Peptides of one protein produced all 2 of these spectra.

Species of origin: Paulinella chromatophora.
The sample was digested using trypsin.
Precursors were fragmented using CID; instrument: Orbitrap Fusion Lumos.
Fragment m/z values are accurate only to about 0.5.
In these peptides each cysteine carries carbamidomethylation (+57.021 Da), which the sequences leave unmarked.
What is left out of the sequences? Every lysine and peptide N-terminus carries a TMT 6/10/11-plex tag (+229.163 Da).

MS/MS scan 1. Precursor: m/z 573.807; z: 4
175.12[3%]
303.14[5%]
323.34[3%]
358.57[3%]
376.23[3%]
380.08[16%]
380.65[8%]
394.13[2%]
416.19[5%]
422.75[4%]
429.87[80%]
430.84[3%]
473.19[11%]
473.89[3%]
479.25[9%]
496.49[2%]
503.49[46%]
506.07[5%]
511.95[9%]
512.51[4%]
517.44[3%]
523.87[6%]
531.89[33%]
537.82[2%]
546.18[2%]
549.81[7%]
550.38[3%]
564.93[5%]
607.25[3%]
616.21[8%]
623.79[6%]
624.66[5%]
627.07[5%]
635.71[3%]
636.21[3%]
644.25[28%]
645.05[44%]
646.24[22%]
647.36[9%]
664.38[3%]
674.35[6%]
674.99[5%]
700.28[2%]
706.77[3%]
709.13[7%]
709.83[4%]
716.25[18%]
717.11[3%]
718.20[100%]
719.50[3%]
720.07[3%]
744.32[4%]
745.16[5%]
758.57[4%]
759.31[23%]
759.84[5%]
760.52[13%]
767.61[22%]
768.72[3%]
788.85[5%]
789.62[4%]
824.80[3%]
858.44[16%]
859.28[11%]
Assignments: 175.12 is y1 +R, 303.14 is y2 +Q, 416.19 is y3 +L, 716.25 is y6 +AND, 473.19 is y9^2 +TGA, 523.87 is y10^2 +T, 616.21 is y12^2 +AI, 644.25 is y13^2 +G, 718.20 is y14^2 +F, 767.61 is y15^2 +V, 759.31 is b5, 380.08 is b5^2, 858.44 is b6 +V, 429.87 is b6^2, 503.49 is b7^2 +F, 531.89 is b8^2 +G, 623.79 is b10^2 +AI, 788.85 is b14^2, 717.11 is y6 13C, 859.28 is b6 13C
Peptide: SAEEIVFGAITTGAANDLQR (confidence 99%)

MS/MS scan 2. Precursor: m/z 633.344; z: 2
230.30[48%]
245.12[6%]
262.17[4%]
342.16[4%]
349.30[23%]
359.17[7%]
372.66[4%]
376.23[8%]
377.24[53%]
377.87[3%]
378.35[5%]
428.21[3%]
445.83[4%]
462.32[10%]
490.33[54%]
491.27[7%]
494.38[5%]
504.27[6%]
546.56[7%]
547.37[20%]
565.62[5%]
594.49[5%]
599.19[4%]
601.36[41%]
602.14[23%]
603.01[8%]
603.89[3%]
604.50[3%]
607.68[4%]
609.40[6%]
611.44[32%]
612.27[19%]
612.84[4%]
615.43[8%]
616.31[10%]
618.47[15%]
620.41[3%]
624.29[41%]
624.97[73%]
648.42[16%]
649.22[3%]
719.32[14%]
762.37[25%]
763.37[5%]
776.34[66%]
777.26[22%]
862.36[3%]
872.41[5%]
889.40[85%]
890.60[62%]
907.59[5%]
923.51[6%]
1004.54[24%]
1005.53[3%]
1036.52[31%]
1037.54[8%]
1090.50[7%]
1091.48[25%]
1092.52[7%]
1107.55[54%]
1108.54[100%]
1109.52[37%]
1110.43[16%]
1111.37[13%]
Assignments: 262.17 is y2 +SR, 376.23 is y3 +N, 504.27 is y4 +Q, 618.47 is y5 +N, 719.32 is y6 +T, 776.34 is y7 +G, 889.40 is y8 +L, 377.24 is b1 +F, 490.33 is b2 +L, 547.37 is b3 +G, 648.42 is b4 +T, 762.37 is b5 +N, 1004.54 is b7 +QN, 1091.48 is b8 +S, 245.12 is y2-NH3, 359.17 is y3-NH3, 349.30 is a1, 462.32 is a2, 620.41 is a4, 624.29 is parent-H2O^2, 491.27 is b2 13C, 649.22 is b4 13C, 763.37 is b5 13C, 777.26 is y7 13C, 1005.53 is b7 13C, 1092.52 is b8 13C
Peptide: FLGTNQNSR (confidence 99%)

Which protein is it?
ATP-dependent zinc metalloprotease FtsH (ftsH, B1X3R4).

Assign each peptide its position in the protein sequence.
SAEEIVFGAITTGAANDLQR (496-515), FLGTNQNSR (546-554).

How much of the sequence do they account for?
29 out of 620 residues (5%).